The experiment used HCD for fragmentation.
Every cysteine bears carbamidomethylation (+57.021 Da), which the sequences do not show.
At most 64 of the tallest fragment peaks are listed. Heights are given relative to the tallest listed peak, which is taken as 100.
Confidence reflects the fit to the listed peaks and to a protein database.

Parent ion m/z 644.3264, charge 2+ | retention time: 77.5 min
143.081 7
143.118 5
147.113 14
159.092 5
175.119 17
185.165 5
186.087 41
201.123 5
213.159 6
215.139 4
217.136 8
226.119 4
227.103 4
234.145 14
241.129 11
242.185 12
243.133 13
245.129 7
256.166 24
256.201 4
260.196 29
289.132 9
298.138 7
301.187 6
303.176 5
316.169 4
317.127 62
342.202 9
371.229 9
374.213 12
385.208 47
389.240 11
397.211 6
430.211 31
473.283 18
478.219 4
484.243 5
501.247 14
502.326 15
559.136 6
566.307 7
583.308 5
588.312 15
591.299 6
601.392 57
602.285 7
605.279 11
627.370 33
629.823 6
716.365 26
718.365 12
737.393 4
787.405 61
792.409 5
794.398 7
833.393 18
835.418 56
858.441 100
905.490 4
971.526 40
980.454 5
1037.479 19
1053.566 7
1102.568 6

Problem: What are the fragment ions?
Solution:
- y(1) +R, 175.119
- y(2) +Q, 303.176
- y(3) +A, 374.213
- y(4) +V, 473.283
- y(5) +D, 588.312
- y(6) +Q, 716.365
- y(7) +A, 787.405
- y(8) +A, 858.441
- y(9) +L, 971.526
- y(10) +M, 1102.568
- b(2) +[Carbamyl]-AA, 186.087
- b(3) +M, 317.127
- b(4) +L, 430.211
- b(5) +A, 501.247
- a(3), 289.132
- internal AA, 143.081
- internal ML-CO, 217.136
- internal ML, 245.129
- internal LAA, 256.166
- internal AML, 316.169

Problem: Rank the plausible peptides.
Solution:
* [Carbamyl]-AAMLAAQDVAQR (confidence 99%)

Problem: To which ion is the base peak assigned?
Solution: You are looking at y(8) at m/z 858.441, which corresponds to the last 8 residues (AAQDVAQR), charge 1+.

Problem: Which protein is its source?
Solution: Small ribosomal subunit protein uS11 (RPS14, P62263), residues 73 to 84.

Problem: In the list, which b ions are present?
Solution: b2, b3, b4 and b5.

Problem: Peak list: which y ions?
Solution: y1, y2, y3, y4, y5, y6, y7, y8, y9 and y10.